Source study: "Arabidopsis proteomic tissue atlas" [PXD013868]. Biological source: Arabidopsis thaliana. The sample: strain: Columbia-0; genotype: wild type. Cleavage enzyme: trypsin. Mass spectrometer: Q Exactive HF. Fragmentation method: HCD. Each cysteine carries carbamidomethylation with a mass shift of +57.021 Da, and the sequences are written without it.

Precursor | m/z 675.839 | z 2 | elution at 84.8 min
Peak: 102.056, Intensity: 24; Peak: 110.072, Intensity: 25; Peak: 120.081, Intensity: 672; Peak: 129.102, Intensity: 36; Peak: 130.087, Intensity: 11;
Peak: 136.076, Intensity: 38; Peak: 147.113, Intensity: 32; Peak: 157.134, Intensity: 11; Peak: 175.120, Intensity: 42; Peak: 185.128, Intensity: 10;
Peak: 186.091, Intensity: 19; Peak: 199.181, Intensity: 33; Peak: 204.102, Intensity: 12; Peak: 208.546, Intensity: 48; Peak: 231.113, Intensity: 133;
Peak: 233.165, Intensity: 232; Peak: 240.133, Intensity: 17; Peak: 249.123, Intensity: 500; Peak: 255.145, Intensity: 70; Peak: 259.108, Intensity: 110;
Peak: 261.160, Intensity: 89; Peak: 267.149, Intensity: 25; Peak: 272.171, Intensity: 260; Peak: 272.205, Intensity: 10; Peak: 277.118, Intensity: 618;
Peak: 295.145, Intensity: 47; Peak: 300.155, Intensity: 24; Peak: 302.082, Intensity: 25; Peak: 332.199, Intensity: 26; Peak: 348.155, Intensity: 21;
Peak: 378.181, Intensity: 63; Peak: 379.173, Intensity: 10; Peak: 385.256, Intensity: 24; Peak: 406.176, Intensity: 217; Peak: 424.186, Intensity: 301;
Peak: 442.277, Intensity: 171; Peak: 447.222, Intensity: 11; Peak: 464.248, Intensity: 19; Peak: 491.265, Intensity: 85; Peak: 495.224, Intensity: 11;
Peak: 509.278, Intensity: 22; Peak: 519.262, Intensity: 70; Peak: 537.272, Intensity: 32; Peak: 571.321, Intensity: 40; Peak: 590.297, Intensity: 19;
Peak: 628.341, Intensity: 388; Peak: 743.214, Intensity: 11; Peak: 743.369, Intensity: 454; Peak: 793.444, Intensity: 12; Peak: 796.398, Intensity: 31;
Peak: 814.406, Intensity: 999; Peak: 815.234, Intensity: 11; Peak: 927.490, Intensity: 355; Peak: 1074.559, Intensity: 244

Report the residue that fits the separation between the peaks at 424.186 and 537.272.
For a gap of 113.086, the match is leucine or isoleucine (L/I), with residue mass 113.084.

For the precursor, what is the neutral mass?
Subtract 1.00728 from the m/z and multiply the result by 2: 1349.663 Da.

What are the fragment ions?
814.406 -> y8 | 120.081 -> imm(F) | 277.118 -> b2 | 249.123 -> a2 | 743.369 -> y7 | 628.341 -> y6 | 927.490 -> y9 | 424.186 -> b3 | 272.171 -> y2 | 1074.559 -> y10 | 233.165 -> internal FI-CO | 406.176 -> b3-H2O | 442.277 -> y4 | 259.108 -> b2-H2O | 261.160 -> internal FI | 255.145 -> y2-NH3 | 519.262 -> b4-H2O | 295.145 -> internal FF | 175.120 -> y1 | 571.321 -> y5 | 537.272 -> b4 | 796.398 -> y8-H2O | 332.199 -> internal FIA | 267.149 -> internal FF-CO | 300.155 -> internal IAD | 385.256 -> y3 | 102.056 -> a1 | 509.278 -> a4 | 464.248 -> y9++ | 590.297 -> b5-H2O | 447.222 -> internal FIAD | 157.134 -> internal IA-CO | 185.128 -> internal IA

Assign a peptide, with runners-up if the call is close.
  EFFIADGEGLPR [99%]

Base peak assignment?
mz=814.406; ion=y8; description=the last 8 residues (ADGEGLPR), charge 1+